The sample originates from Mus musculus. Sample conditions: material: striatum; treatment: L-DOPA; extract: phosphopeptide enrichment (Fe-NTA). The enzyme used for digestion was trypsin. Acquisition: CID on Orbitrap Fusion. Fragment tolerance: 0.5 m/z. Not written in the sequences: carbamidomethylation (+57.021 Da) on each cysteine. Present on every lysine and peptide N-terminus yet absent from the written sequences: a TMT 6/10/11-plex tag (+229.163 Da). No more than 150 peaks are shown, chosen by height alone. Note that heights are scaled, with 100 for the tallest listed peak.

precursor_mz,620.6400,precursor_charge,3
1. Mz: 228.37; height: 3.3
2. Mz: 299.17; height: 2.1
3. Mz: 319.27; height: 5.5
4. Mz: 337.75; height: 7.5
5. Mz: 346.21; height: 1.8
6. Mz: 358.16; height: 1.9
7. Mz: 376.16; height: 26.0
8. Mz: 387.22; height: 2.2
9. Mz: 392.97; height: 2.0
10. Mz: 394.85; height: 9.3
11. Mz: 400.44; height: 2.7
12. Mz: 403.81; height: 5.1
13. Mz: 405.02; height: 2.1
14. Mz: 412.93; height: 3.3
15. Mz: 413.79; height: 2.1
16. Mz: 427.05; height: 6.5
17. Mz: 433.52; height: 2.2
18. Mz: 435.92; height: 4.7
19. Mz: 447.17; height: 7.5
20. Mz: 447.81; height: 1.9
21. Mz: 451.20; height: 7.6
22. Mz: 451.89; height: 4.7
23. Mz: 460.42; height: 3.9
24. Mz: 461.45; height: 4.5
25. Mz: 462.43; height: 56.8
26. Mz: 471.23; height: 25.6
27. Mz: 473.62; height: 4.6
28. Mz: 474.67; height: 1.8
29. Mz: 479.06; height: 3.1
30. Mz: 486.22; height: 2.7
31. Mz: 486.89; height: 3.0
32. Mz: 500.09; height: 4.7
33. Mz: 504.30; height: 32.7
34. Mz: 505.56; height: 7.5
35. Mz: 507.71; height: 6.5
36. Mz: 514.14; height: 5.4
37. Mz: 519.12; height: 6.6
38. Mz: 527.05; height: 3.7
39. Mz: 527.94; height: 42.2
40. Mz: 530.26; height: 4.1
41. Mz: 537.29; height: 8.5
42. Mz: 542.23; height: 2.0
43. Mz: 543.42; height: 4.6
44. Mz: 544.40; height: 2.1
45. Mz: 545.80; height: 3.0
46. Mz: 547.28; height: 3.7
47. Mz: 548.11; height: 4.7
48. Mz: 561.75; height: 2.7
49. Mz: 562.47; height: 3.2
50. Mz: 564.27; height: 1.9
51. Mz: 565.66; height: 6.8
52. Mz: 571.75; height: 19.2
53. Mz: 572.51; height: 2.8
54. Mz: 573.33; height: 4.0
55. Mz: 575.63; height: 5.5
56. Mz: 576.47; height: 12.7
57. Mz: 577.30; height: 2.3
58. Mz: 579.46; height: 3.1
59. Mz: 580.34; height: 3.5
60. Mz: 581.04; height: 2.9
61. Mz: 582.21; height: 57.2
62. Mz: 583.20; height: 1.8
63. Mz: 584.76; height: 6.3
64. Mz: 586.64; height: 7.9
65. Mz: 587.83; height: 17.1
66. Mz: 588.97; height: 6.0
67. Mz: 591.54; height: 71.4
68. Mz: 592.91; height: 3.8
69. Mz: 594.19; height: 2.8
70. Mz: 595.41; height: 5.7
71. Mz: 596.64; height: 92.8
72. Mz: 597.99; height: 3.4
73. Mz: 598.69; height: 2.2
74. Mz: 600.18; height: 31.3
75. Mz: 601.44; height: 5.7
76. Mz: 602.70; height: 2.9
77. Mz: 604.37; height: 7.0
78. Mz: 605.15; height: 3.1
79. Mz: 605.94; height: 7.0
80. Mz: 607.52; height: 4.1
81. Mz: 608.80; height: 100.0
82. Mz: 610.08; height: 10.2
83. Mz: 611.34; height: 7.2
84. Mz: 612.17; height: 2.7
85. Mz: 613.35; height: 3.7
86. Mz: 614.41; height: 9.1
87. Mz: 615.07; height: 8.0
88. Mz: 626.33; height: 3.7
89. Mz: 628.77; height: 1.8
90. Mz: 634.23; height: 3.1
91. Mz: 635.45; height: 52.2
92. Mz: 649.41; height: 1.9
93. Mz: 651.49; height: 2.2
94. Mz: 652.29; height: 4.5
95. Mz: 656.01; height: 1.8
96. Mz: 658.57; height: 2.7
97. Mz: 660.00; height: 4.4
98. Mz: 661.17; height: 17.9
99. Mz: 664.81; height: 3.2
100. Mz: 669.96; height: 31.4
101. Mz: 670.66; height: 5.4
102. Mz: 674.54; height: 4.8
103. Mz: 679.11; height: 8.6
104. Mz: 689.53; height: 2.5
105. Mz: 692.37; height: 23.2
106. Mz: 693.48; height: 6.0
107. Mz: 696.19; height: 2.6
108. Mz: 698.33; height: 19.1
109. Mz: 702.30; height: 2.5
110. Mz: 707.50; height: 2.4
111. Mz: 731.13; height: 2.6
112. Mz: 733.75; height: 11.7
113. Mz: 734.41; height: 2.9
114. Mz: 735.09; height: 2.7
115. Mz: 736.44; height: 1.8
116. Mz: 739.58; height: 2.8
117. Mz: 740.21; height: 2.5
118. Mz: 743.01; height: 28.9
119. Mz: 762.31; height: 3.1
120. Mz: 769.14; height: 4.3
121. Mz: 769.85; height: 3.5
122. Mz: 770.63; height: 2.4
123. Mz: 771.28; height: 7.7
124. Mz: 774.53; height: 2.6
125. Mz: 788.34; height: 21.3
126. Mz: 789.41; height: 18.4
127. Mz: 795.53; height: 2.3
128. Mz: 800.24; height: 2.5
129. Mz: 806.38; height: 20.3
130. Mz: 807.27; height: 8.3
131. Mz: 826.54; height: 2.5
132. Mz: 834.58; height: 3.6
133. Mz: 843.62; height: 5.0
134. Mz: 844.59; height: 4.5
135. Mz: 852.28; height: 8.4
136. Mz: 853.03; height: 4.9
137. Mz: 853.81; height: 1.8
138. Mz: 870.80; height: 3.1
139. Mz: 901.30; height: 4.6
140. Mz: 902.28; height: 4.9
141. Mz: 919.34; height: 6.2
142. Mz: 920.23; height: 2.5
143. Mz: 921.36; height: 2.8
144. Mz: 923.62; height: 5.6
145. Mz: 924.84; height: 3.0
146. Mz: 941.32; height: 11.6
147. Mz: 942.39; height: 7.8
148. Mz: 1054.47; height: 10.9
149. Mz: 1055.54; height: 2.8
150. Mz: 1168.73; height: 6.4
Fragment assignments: 376.16 -> y4 | 447.17 -> y5 +A | 504.30 -> y6 +G | 692.37 -> y8 +TS | 806.38 -> y9 +N | 582.21 -> y13^2 | 698.33 -> b4 | 941.32 -> b7 +ATA | 471.23 -> b7^2 | 1054.47 -> b8 +L | 527.94 -> b8^2 | 635.45 -> b10^2 +NT | 679.11 -> b11^2 +S | 743.01 -> b13^2 +GA | 788.34 -> y9-H2O | 394.85 -> y9-H2O^2 | 537.29 -> y12-H2O^2 | 669.96 -> b11-H2O^2 | 693.48 -> y8 13C | 807.27 -> y9 13C | 942.39 -> b7 13C | 1055.54 -> b8 13C
Sequence: TS[Phospho]SIATALNTSGAGGSR (confidence 0.50) or TSS[Phospho]IATALNTSGAGGSR (confidence 0.40) or T[Phospho]SSIATALNTSGAGGSR (confidence 0.05)
Observed mass: 1858.898 Da